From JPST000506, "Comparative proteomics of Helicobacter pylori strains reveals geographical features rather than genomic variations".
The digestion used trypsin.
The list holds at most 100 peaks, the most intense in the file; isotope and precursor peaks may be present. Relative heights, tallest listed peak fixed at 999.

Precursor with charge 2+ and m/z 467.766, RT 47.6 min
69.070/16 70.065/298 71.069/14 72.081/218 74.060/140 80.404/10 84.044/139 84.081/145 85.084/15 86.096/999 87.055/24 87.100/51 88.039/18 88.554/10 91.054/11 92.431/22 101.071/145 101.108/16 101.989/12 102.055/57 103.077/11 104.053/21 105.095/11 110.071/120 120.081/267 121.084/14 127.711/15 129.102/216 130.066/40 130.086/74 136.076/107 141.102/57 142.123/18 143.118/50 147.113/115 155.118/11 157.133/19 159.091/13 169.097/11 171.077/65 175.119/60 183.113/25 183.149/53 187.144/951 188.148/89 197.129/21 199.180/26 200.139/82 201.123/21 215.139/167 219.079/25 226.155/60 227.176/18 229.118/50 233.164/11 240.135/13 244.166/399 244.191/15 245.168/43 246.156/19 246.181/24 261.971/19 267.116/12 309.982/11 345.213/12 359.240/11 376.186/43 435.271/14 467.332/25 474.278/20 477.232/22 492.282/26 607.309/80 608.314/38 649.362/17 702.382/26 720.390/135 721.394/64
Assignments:
mz,ion
147.113,y1 +K
244.166,y2 +P
345.213,y3 +T
492.282,y4 +F
607.309,y5 +D
720.390,y6 +I
215.139,b2 +TL
129.102,y1-H2O
130.086,y1-NH3
226.155,y2-H2O
702.382,y6-H2O
197.129,b2-H2O
74.060,a1
187.144,a2
199.180,internal LI-CO
201.123,internal ID-CO
227.176,internal LI
229.118,internal ID
376.186,internal IDF
477.232,internal IDFT
70.065,immonium P
84.081,immonium K-NH3
86.096,immonium L/I
88.039,immonium D
101.108,immonium K
120.081,immonium F
71.069,immonium P iso1
85.084,immonium K-NH3 iso1
87.100,immonium L/I iso1
121.084,immonium F iso1
188.148,a2 iso1
245.168,y2 iso1
608.314,y5 iso1
721.394,y6 iso1
Peptide candidates:
#1 TLIDFTPK (confidence 0.99)
Formula: C44H71N9O13
Share of listed intensity explained: 73%
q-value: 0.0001
Residues the ladder does not order: T1-L2